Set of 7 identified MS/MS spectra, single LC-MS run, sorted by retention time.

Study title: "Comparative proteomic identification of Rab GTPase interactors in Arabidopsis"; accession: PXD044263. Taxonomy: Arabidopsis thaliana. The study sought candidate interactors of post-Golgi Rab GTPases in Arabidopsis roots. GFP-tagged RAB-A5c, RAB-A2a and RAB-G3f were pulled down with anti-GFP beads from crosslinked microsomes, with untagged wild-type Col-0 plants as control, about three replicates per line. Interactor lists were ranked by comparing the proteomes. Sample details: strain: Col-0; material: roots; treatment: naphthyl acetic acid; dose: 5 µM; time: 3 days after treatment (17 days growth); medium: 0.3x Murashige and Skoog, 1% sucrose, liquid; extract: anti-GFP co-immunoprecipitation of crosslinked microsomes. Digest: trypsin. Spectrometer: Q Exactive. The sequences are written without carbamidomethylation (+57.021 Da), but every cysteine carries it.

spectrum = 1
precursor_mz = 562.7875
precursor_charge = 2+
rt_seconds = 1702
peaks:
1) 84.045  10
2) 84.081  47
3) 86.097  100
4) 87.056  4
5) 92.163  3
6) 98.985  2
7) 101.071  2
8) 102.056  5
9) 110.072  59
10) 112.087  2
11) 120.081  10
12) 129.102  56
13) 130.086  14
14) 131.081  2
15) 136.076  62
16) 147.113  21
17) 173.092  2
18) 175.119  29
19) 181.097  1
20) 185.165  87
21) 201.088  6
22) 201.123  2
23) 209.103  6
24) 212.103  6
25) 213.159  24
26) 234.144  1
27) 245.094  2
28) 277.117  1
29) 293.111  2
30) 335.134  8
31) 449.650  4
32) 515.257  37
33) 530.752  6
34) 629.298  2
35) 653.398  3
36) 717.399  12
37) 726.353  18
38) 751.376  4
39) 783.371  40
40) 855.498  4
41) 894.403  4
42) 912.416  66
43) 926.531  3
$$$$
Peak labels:
y1	175.119
y4	515.257
y5	629.298
y6	726.353
y7	783.371
y8	912.416
b2	213.159
y8-H2O	894.403
a2	185.165
int. PN	212.103
immonium E-H2O	84.045
immonium L/I	86.097
immonium N	87.056
immonium E	102.056
immonium R-NH3	112.087
Possible identities:
1. LVEGPNPNER	near certain
Calculated monoisotopic mass: 1123.5622 Da; Matched intensity: 56%

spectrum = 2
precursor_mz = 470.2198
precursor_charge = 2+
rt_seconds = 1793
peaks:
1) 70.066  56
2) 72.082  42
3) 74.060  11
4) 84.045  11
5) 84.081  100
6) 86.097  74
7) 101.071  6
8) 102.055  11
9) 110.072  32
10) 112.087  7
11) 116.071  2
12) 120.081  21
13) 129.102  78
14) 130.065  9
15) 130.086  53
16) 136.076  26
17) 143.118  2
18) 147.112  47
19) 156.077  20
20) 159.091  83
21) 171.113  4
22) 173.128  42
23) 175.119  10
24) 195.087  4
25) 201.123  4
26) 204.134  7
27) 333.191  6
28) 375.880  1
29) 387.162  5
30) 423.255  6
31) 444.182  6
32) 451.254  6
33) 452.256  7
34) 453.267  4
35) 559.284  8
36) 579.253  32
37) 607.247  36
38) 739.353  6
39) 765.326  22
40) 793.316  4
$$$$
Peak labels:
y1	147.112
y2	333.191
b3	387.162
b4	444.182
b5	607.247
b6	793.316
y1-H2O	129.102
y1-NH3	130.086
a5	579.253
a6	765.326
immonium K-NH3	84.081
immonium R-NH3	112.087
immonium Y	136.076
immonium W	159.091
Possible identities:
1. DRDGYWK	very likely
Calculated monoisotopic mass: 938.4246 Da; Matched intensity: 55%

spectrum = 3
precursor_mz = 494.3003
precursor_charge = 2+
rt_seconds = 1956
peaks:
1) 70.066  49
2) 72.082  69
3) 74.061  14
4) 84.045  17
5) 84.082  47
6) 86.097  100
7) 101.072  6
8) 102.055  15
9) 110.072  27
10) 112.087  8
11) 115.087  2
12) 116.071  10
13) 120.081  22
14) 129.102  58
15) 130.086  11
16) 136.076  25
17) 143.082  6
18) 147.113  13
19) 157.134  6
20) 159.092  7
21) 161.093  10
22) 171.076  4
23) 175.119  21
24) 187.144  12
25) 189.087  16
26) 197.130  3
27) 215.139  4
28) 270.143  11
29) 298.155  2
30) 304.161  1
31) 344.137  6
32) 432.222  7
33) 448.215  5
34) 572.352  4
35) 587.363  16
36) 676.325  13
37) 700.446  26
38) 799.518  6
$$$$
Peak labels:
y1	147.113
y5	587.363
y6	700.446
y7	799.518
b2	189.087
y1-H2O	129.102
y1-NH3	130.086
b2-H2O	171.076
b3-H2O	270.143
a1	74.061
a2	161.093
immonium V	72.082
immonium K-NH3	84.082
immonium L/I	86.097
immonium R-NH3	112.087
Possible identities:
1. TSVLNGLRK	near certain
Calculated monoisotopic mass: 986.5873 Da; Matched intensity: 60%; Organism: Arabidopsis thaliana

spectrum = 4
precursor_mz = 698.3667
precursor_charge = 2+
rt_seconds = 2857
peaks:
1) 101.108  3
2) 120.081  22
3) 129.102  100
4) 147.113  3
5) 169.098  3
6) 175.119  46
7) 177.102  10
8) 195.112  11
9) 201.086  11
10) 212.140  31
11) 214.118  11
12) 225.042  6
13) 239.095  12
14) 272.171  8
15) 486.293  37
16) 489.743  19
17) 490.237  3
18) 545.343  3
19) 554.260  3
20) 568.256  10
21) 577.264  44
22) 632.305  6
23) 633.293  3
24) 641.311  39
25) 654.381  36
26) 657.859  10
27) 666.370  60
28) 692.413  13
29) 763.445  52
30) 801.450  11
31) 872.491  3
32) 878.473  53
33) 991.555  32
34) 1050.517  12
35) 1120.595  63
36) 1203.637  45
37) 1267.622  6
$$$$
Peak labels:
y1	175.119
y4	545.343
y5	692.413
y6	763.445
y7	878.473
y8	991.555
y9	1120.595
y10	1267.622
b5	633.293
y10-CH4SO	1203.637
b2-CH4SO	212.140
a1	101.108
parent-CH4SO++	666.370
immonium F	120.081
Possible identities:
1. KM[+15.9949]ELDAFLKER	near certain
Calculated monoisotopic mass: 1394.7228 Da; Matched intensity: 52%; Organism: Arabidopsis thaliana

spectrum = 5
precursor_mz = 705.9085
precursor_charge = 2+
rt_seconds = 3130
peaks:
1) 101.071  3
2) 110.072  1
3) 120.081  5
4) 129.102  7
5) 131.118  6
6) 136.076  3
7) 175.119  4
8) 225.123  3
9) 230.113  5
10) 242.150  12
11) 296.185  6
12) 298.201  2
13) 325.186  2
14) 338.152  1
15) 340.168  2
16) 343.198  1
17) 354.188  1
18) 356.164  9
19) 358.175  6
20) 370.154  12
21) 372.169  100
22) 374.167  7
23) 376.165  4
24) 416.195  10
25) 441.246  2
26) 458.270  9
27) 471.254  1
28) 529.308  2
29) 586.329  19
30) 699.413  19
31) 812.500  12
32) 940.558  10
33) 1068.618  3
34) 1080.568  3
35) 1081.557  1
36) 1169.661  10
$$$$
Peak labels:
y1	175.119
y4	458.270
y5	529.308
y6	586.329
y7	699.413
y8	812.500
y9	940.558
y10	1068.618
y11	1169.661
b2	242.150
b3	343.198
b4	471.254
y4-NH3	441.246
b2-NH3	225.123
b3-H2O	325.186
int. QTQ	358.175
immonium Q	101.071
Possible identities:
1. LQTQQILGAPVSR	near certain
Calculated monoisotopic mass: 1409.7991 Da; Matched intensity: 39%

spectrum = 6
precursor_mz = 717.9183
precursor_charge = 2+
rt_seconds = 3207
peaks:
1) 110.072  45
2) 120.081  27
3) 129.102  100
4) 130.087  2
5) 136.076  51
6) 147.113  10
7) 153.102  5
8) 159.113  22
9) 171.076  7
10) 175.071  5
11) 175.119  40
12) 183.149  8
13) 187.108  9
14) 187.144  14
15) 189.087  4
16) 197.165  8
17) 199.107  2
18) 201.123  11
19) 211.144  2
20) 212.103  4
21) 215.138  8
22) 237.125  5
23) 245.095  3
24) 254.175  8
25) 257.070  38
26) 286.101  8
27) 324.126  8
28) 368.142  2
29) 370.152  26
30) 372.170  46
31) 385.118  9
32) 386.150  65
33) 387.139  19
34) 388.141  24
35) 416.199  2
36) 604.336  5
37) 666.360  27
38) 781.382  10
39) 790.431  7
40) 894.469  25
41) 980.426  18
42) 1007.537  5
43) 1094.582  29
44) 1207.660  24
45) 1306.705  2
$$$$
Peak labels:
y1	175.119
y5	666.360
y6	781.382
y7	894.469
y8	1007.537
y9	1094.582
y10	1207.660
y10++	604.336
b2-NH3	211.144
immonium Y	136.076
Possible identities:
1. KVLSIIDKYAER	near certain
Calculated monoisotopic mass: 1433.8242 Da; Matched intensity: 27%

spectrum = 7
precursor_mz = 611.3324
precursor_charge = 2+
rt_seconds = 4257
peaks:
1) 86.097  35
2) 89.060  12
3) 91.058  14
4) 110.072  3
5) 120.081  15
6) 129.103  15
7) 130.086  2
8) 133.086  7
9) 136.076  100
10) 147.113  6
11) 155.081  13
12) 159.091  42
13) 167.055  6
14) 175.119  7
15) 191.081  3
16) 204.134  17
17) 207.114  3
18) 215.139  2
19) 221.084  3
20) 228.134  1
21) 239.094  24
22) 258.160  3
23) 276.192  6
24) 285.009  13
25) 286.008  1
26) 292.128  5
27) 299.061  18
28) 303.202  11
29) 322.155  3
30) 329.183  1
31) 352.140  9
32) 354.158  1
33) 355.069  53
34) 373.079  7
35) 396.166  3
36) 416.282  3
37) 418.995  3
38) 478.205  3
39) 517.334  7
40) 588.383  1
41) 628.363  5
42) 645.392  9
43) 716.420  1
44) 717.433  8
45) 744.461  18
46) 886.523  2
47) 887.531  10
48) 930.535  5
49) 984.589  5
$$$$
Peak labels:
y1	147.113
y2	204.134
y3	303.202
y4	416.282
y5	517.334
y6	645.392
y7	744.461
y8	930.535
b3	292.128
b4	478.205
y1-H2O	129.103
y1-NH3	130.086
y6-NH3	628.363
int. TL	215.139
int. VQ	228.134
int. VQT	329.183
immonium L/I	86.097
immonium Y	136.076
immonium W	159.091
Possible identities:
1. AGYWVQTLVGK	near certain
Calculated monoisotopic mass: 1220.6554 Da; Matched intensity: 52%